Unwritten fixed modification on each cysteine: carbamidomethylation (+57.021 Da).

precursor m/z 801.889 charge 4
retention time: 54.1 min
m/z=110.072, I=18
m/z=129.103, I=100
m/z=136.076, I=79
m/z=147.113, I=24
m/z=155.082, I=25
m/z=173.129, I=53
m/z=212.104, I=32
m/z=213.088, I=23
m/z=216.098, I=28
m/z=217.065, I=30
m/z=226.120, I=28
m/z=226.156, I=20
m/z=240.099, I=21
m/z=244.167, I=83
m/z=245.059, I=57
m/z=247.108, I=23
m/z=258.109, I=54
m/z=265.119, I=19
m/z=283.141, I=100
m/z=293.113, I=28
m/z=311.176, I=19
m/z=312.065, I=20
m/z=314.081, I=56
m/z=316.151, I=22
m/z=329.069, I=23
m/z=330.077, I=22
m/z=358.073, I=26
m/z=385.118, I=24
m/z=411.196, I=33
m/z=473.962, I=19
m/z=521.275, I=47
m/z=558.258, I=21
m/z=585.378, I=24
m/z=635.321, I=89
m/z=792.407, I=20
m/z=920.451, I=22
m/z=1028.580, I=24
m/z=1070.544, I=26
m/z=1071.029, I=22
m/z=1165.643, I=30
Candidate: LSQEYESIDPGQQFTWEHSNLEVNKPK as its M+1 isotope
Estimated probability: 0.60
Identified fragments:
imm. H	110.072
y1-H2O	129.103
imm. Y	136.076
y1	147.113
a2	173.129
y2-H2O	226.156
y2	244.167
internal PGQ	283.141
b3-H2O	311.176
internal SID	316.151
y5	585.378
y15-NH3(2+)	920.451
y9	1028.580
y10	1165.643

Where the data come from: Sample: Homo sapiens. The sample was digested using trypsin. Fragmented by HCD.